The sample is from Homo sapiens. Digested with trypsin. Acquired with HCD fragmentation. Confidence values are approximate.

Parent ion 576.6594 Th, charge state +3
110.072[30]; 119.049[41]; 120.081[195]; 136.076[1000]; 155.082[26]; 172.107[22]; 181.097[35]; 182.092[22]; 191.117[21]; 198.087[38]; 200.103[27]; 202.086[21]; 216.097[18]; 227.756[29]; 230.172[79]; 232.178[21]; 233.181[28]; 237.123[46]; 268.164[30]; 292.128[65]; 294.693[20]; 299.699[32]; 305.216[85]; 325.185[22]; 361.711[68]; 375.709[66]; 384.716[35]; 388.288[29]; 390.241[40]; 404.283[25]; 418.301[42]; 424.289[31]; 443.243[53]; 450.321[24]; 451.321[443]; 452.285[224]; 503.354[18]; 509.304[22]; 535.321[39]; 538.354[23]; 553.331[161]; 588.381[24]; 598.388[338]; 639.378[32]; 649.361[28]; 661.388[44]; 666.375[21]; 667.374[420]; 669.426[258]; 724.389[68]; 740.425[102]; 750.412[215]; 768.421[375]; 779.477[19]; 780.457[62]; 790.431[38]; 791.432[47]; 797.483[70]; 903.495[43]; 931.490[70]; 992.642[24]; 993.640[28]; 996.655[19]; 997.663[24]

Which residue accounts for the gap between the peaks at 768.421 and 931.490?
The difference is 163.069, which corresponds to tyrosine (Y), residue mass 163.063.

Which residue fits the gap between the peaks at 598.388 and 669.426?
Between the peaks lies a gap of 71.038, matching alanine (A), for which the residue mass is 71.037.

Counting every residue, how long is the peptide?
9 residues in total.

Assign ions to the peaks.
451.321,y1 +K(tmtpro)
598.388,y2 +F
299.699,y2^2
669.426,y3 +A
797.483,y4 +Q
452.285,b1 +(tmtpro)-F
553.331,b2 +T
667.374,b3 +N
768.421,b4 +T
931.490,b5 +Y
779.477,y4-18
780.457,y4-17
535.321,b2-18
649.361,b3-18
750.412,b4-18
424.289,a1
639.378,a3
740.425,a4
903.495,a5
172.107,internal QA-28
198.087,internal TN-18
200.103,internal QA
216.097,internal TN
292.128,internal YQ
120.081,imm. F
136.076,imm. Y
305.216,intact tag

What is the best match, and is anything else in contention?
{"(tmtpro)-FTNTYQAFK(tmtpro)": 0.99}

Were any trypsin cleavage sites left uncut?
The peptide contains none.

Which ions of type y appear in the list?
y1, y2, y3 and y4.